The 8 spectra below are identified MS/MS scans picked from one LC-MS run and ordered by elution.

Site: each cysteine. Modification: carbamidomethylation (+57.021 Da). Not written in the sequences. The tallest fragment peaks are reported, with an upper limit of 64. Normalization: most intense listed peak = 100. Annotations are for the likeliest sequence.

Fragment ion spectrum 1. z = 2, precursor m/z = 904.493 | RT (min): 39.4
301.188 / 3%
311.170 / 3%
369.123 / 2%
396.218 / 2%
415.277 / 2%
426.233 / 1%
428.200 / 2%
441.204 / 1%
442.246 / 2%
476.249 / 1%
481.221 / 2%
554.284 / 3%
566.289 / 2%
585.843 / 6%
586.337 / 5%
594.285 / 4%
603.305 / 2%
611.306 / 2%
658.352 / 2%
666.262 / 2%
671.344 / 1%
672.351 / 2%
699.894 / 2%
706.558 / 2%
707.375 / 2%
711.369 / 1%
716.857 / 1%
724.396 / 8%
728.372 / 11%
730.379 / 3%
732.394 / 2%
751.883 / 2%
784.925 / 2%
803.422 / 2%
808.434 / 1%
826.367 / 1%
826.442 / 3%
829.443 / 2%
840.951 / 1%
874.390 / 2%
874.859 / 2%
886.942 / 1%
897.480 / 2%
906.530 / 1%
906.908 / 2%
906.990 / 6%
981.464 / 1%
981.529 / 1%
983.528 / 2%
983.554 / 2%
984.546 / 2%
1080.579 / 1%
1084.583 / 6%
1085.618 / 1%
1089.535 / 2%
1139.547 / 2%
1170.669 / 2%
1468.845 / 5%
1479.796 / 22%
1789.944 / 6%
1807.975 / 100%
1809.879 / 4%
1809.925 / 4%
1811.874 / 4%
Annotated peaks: 301.188 y3 +GPK; 671.344 y6 +PCI; 728.372 y7 +G; 983.528 y10 +GVV; 1084.583 y11 +T; 1479.796 y15; 426.233 b5; 611.306 b7 +AN; 724.396 b8 +I; 981.529 b11 +TGV; 311.170 b4-H2O; 594.285 b7-NH3; 707.375 b8-NH3; 1807.975 precursor
Assignment: LGASPANITGVVGPCIGPK
P(correct): 99%
Other candidates: none

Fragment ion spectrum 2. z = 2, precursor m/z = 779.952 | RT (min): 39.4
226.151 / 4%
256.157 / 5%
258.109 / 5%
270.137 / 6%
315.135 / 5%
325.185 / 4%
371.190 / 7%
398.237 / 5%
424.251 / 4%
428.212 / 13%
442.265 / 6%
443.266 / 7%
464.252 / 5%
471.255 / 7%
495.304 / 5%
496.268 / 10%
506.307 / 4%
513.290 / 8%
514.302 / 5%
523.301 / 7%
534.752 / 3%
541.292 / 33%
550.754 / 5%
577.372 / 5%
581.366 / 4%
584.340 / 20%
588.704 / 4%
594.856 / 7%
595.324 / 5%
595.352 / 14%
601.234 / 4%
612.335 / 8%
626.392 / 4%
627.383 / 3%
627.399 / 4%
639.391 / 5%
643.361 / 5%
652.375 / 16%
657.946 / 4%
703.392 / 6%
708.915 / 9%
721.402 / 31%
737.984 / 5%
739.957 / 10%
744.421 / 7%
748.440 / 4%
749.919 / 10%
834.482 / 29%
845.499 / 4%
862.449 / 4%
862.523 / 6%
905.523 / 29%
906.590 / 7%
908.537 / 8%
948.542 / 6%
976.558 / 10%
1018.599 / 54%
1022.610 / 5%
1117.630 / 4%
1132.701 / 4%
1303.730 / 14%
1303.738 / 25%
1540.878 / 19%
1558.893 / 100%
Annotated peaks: 442.265 y4; 584.340 y6 +AA; 721.402 y7 +H; 834.482 y8 +I; 905.523 y9 +A; 1018.599 y10 +L; 594.856 y12++ +GL; 1303.738 y13 +D; 652.375 y13++; 708.915 y14++ +I; 744.421 y15++ +A; 371.190 b4; 428.212 b5 +G; 541.292 b6 +L; 1117.630 b12; 424.251 y4-H2O; 496.268 y5-NH3; 703.392 y7-H2O; 643.361 y13-H2O++; 1558.893 precursor
Assignment: AAIDGLLAIHAAPTPK
P(correct): 99%
Other candidates: none

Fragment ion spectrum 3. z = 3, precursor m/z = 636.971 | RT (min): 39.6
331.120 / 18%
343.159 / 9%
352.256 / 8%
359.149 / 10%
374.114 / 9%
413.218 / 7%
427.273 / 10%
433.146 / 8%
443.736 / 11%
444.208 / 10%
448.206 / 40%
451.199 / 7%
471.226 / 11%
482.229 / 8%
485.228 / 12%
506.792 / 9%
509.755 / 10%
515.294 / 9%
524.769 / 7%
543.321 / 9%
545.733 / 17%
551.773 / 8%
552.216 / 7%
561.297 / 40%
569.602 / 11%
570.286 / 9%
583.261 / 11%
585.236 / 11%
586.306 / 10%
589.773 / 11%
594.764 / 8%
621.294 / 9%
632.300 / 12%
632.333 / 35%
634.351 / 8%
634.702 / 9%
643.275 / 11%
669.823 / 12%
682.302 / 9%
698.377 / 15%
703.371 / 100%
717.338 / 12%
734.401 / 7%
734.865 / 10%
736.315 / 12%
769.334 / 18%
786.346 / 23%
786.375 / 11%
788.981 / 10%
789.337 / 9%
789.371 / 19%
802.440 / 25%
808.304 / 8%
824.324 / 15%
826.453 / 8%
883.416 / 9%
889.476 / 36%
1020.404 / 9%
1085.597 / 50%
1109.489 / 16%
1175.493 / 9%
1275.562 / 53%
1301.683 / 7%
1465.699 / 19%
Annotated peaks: 561.297 y5; 632.333 y6 +A; 703.371 y7 +A; 802.440 y8 +V; 889.476 y9 +S; 1085.597 y11 +PV; 1465.699 y14 +QD[Cation:K]V; 331.120 b3 +SEN; 444.208 b4 +L; 824.324 b7 +QD[Cation:K]V
Assignment: SENLQDVPVSVAAISGER, carrying a potassium ion in place of a proton (+37.956 Da) at an undetermined site
P(correct): 90%
Other candidates: none

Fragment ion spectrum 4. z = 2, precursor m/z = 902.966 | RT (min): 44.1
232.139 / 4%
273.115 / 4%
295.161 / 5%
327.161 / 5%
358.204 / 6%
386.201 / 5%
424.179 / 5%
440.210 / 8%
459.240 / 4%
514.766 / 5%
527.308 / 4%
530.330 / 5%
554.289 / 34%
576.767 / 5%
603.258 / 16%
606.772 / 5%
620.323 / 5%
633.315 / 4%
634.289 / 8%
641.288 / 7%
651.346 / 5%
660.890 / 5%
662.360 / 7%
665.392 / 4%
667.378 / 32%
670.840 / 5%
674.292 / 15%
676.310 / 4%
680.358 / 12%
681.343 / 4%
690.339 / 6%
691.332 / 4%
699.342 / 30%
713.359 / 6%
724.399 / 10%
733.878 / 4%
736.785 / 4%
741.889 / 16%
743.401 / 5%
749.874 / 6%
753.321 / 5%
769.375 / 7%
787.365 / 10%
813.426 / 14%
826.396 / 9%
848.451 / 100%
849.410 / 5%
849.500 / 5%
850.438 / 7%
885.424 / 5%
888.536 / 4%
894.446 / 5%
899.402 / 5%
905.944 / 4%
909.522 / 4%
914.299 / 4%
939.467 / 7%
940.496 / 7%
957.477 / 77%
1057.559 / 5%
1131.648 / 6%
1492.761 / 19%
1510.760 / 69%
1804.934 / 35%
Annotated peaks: 295.161 y2 +IY; 680.358 y6; 848.451 y8 +PA; 1131.648 y11 +LGI; 603.258 b5; 674.292 b6 +A; 787.365 b7 +L; 957.477 b9 +GI; 699.342 b14++; 1510.760 b15 +I; 662.360 y6-H2O; 769.375 b7-H2O; 826.396 b8-H2O; 939.467 b9-H2O; 554.289 b11-H2O++; 633.315 b13-H2O++; 690.339 b14-H2O++; 1492.761 b15-H2O; 894.446 precursor-NH3++; 386.201 int GTNI
Assignment: EKNCAALGIPAGTNIIY
P(correct): 90%
Other candidates: none

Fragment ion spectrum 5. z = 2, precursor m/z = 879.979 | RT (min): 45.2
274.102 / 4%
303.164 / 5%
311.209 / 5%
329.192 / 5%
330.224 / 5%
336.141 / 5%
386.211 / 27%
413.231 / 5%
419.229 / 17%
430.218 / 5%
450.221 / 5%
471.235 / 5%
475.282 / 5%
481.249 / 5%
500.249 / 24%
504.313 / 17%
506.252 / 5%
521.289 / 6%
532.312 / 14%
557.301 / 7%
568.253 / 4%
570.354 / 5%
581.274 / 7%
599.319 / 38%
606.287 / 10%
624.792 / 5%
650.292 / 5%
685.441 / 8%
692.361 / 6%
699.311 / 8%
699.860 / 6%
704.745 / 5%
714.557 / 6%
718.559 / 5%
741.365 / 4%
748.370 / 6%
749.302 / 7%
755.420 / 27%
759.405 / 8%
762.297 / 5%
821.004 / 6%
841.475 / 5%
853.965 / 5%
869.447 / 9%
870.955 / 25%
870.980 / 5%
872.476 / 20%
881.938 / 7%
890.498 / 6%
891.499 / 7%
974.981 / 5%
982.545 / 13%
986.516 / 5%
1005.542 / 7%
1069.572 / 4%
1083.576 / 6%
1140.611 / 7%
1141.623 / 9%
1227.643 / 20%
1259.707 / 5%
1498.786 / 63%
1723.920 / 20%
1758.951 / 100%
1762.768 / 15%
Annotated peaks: 329.192 y3 +PGR; 386.211 y4 +G; 500.249 y5 +N; 599.319 y6 +V; 755.420 y8 +GV; 869.447 y9 +N; 982.545 y10 +L; 1083.576 y11 +T; 1140.611 y12 +G; 1227.643 y13 +S; 1498.786 y16 +TGL; 419.229 b4; 532.312 b5 +L; 890.498 b9; 1259.707 b13; 759.405 b8-H2O; 872.476 b9-H2O; 986.516 b10-H2O; 870.980 precursor-H2O++; 1758.951 precursor; 1141.623 y12 isotope
Assignment: FLTGLSGTLNGVVNGPGR
P(correct): 99%
Other candidates: none

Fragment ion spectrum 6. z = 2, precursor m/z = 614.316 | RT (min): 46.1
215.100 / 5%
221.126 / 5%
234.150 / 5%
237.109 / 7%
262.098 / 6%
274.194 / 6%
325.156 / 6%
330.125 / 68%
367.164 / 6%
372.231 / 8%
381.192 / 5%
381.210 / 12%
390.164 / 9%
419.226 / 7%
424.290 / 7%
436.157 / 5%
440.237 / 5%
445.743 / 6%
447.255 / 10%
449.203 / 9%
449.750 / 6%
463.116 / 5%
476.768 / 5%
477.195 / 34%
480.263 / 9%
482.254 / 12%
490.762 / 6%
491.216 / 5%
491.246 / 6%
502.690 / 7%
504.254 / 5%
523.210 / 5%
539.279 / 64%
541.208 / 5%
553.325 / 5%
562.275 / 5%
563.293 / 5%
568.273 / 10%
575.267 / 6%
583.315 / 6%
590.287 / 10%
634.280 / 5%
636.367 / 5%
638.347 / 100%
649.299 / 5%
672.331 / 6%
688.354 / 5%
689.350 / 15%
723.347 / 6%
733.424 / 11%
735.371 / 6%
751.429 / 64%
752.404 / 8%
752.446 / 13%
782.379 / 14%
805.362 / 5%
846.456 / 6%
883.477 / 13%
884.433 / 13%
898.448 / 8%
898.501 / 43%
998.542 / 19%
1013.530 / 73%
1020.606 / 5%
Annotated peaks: 381.210 y3 +FSK; 482.254 y4 +T; 539.279 y5 +G; 638.347 y6 +V; 751.429 y7 +I; 898.501 y8 +F; 449.750 y8++; 1013.530 y9 +D; 215.100 b2 +DV; 330.125 b3 +D; 477.195 b4 +F; 590.287 b5 +I; 689.350 b6 +V; 733.424 y7-H2O; 449.203 a4
Assignment: DVDFIVGTFSK
P(correct): 99%
Other candidates: none

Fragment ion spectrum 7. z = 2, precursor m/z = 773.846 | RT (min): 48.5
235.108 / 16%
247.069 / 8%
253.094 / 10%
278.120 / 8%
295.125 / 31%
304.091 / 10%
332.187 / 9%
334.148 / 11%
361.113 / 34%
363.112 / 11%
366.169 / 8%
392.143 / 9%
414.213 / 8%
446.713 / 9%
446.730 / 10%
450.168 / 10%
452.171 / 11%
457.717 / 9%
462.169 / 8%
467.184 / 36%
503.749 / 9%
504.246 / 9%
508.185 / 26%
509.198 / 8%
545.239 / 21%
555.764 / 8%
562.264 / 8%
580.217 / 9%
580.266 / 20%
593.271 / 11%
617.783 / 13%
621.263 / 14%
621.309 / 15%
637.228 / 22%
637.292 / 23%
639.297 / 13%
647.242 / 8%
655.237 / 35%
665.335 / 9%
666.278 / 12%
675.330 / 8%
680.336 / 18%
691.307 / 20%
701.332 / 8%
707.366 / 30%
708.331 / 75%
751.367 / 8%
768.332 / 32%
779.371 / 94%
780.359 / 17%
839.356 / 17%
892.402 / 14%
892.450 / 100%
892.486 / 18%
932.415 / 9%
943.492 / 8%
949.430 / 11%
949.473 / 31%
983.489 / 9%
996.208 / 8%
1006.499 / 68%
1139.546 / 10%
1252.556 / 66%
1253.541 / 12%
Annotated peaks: 295.125 y2 +FE; 655.237 y6; 768.332 y7 +L; 839.356 y8 +A; 253.094 b2 +DH; 467.184 b4 +VD; 580.266 b5 +L; 637.292 b6 +G; 708.331 b7 +A; 779.371 b8 +A; 892.450 b9 +L; 446.730 b9++; 949.473 b10 +G; 1006.499 b11 +G; 503.749 b11++; 1252.556 b13 +MD; 392.143 y3-H2O; 637.228 y6-H2O; 334.148 b3-H2O; 562.264 b5-H2O; 617.783 b13-H2O++; 691.307 b14-H2O++; 680.336 a7; 751.367 a8; 504.246 b11++ isotope
Assignment: DHVDLGAALGGMDFE
P(correct): 99%
Other candidates: none

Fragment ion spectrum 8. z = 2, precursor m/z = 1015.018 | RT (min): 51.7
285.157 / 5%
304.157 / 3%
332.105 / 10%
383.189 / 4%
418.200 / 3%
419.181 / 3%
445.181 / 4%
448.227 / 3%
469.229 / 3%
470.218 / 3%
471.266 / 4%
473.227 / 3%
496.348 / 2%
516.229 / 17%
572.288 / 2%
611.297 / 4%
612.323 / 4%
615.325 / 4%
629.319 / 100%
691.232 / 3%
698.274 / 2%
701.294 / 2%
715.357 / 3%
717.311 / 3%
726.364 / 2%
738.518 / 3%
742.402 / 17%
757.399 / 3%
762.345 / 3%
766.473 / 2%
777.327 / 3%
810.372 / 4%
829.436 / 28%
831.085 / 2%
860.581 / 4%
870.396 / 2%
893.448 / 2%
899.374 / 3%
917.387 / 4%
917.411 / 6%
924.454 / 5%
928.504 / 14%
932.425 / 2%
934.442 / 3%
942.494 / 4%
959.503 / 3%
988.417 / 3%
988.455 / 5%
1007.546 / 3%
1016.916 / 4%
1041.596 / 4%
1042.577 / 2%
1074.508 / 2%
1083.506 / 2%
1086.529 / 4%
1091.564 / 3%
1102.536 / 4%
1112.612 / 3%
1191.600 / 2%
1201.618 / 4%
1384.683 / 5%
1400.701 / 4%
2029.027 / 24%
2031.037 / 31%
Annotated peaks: 304.157 y2 +ER; 419.181 y3 +D; 742.402 y6 +IPI; 829.436 y7 +S; 928.504 y8 +V; 1041.596 y9 +I; 1112.612 y10 +A; 757.399 y13++ +LCQ; 332.105 b3 +TDD; 445.181 b4 +I; 516.229 b5 +A; 629.319 b6 +L; 917.411 b8 +CQ; 988.455 b9 +A; 1400.701 b13; 612.323 y11-NH3++; 611.297 b6-H2O; 899.374 b8-H2O; 1083.506 b10-H2O; 2029.027 precursor
Assignment: TDDIALCQAIVSIPIDER
P(correct): 99%
Other candidates: none

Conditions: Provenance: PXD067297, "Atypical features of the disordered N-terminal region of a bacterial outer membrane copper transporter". Sample source (organism): Caulobacter vibrioides NA1000. Recorded for this sample: strain: NA1000; medium: PYE. The proteins were cleaved with trypsin. Instrument | timsTOF Pro.